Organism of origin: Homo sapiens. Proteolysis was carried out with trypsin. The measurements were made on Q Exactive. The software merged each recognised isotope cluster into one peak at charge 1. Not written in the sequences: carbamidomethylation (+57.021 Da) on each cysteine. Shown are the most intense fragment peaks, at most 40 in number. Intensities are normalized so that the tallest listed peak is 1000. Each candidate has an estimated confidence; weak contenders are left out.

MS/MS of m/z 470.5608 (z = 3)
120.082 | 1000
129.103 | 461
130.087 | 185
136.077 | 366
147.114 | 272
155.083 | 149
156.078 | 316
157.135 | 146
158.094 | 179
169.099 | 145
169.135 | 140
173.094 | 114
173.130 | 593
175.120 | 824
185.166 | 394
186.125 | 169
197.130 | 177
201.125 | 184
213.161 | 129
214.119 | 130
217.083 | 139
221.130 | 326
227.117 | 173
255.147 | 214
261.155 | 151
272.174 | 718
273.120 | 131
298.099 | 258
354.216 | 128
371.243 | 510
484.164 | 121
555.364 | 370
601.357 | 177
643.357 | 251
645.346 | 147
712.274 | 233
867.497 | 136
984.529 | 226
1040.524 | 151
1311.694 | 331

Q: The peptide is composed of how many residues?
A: 12 amino acid residues.

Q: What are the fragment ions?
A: 175.120 y1 | 371.243 y3 | 298.099 b2 | 712.274 b6 | 158.094 y1-NH3 | 601.357 y5 | 186.125 y3²⁺ | 354.216 y3-NH3 | 484.164 b4

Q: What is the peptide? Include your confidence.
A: CHGELDPMVPVR
Confidence: 99%

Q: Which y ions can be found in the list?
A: y1, y3 and y5.

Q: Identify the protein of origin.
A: Acyl-protein thioesterase 2 (LYPLA2, O95372), residues 171 to 182.

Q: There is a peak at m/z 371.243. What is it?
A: Assignment for m/z 371.243: y3, i.e. the last 3 residues (PVR), charge 1+.